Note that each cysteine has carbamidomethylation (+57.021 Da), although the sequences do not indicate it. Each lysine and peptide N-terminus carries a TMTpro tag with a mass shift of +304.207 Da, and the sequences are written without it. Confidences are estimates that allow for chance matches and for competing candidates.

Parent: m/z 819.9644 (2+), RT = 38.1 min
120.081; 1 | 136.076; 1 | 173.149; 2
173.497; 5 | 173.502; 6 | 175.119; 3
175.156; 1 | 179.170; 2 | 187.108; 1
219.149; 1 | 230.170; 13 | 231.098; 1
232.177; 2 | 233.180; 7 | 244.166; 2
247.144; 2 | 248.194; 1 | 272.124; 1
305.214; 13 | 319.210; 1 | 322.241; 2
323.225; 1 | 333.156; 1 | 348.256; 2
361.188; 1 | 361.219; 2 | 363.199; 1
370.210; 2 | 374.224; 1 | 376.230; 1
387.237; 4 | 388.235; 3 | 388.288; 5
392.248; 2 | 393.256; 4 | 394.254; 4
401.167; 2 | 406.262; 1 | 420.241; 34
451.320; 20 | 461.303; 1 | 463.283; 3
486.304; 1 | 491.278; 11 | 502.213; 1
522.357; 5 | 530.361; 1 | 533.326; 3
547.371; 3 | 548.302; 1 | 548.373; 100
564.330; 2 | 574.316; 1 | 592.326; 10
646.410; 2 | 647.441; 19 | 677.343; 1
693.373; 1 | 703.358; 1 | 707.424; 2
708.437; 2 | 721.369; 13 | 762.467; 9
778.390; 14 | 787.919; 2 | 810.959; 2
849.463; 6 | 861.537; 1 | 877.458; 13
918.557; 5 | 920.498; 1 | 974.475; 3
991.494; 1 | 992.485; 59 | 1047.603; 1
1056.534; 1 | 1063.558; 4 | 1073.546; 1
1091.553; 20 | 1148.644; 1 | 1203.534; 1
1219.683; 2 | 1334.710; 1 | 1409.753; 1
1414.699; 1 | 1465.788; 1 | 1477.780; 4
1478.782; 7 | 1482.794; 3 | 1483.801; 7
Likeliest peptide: DATEGVDVPK
Certainty: 99%
Modified residues: only the fixed ones | Monoisotopic mass: 1637.9121 Da | Precursor mass error: +1.3 ppm | Explained intensity: 73% | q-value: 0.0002 | Protein match: Integrator complex subunit 12 (Ints12, Q68FR3) | Position in protein: 106-115
Fragment matches: y1 451.32 | y2 548.37 | y3 647.44 | y4 762.47 | y5 861.54 | y6 918.56 | y7 1047.60 | y8 1148.64 | y9 1219.68 | b1 420.24 | b2 491.28 | b3 592.33 | b4 721.37 | b5 778.39 | b6 877.46 | b7 992.49 | b8 1091.55 | y2-H2O 530.36 | b3-H2O 574.32 | b4-H2O 703.36 | b7-H2O 974.48 | b8-H2O 1073.55 | a1 392.25 | a2 463.28 | a3 564.33 | a4 693.37 | a6 849.46 | a8 1063.56 | p-H2O++ 810.96 | internal TE 231.10 | internal GVD 272.12 | internal EGVD 401.17 | intact tag 305.21

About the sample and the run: organism=Rattus norvegicus. Conditions of this sample: material: whole brain. Cleaved with trypsin. Data were collected with HCD fragmentation on Orbitrap Fusion.